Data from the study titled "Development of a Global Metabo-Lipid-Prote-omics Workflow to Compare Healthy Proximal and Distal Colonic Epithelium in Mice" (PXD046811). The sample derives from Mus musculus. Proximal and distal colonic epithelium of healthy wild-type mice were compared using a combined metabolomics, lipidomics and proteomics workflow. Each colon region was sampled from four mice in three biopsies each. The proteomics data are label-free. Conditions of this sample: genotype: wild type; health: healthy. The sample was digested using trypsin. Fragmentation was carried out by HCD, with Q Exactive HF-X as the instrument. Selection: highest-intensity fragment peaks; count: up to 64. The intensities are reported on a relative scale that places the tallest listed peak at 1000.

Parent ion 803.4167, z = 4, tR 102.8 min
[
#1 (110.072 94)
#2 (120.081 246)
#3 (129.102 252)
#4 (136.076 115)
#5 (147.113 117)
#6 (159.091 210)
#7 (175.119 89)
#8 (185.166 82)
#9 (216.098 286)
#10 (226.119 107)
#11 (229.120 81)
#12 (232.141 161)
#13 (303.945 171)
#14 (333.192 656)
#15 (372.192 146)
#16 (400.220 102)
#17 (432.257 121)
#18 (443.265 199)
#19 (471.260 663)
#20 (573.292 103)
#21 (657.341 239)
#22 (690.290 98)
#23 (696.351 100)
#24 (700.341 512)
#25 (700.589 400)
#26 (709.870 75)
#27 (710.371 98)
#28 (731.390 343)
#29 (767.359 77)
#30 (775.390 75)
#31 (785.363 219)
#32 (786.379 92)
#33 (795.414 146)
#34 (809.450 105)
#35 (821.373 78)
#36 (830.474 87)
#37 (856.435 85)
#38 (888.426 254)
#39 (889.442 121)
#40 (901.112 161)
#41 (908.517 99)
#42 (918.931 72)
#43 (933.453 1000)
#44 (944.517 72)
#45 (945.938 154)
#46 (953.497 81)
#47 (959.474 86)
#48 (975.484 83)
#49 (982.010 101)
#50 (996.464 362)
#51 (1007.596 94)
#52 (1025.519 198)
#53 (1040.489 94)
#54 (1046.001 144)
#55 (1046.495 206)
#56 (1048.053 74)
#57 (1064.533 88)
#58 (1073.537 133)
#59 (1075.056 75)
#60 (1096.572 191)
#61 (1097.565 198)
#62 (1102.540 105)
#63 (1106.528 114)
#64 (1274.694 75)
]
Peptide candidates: {"AKDGVPQIVVLVTDGESSDEVQDVADQLKR": "90%"}
Modified residues: none
Formula: C136H228N38O51
Matched intensity: 26%
Backbone bonds with an ion: 11 of 29
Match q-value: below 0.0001
Order taken from the database: A1-G4, P6-I8, G15-Q22, D23-K29
Identified fragments:
- 471.260: b5
- 996.464: y18²⁺
- 888.426: y16²⁺
- 1046.495: y19²⁺+i
- 443.265: a5
- 945.938: y17²⁺
- 372.192: b4
- 1046.001: y19²⁺
- 809.450: b8
- 1102.540: y20²⁺
- 400.220: internal-KDGV
- 908.517: b9
- 1007.596: b10
- 786.379: y14-H2O²⁺
- 175.119: y1
- 944.517: y8